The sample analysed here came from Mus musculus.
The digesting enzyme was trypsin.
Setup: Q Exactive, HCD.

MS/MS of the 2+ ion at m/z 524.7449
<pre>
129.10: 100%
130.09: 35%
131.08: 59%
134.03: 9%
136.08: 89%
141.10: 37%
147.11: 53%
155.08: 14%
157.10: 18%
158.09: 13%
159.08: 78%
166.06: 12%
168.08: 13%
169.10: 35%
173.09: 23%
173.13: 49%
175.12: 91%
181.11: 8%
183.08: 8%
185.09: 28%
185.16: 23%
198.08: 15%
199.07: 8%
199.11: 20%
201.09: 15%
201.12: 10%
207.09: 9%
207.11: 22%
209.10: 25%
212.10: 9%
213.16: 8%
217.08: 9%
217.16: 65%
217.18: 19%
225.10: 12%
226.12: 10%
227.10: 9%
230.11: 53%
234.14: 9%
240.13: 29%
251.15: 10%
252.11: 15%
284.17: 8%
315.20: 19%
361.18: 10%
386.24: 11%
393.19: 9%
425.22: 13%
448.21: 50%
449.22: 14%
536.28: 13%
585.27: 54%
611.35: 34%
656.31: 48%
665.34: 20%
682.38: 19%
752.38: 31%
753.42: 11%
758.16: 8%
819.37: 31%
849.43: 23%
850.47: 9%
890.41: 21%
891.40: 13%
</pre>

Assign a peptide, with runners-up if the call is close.
* SAAYAHSADR | firm

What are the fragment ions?
y_1 = 175.12, y_3 = 361.18, y_4 = 448.21, y_5 = 585.27, y_6 = 656.31, y_7 = 819.37, y_8 = 890.41, b_2 = 159.08, b_3 = 230.11, y_1-NH3 = 158.09, b_3-H2O = 212.10, a_2 = 131.08, Imm-Y = 136.08

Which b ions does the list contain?
b2 and b3.

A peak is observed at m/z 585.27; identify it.
m/z 585.27 = y_5; the last 5 residues (HSADR), charge 1+.

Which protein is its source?
Alkaline phosphatase, tissue-nonspecific isozyme (Alpl, P09242), residues 175 to 184 (not unique: other genes encoding it, 1).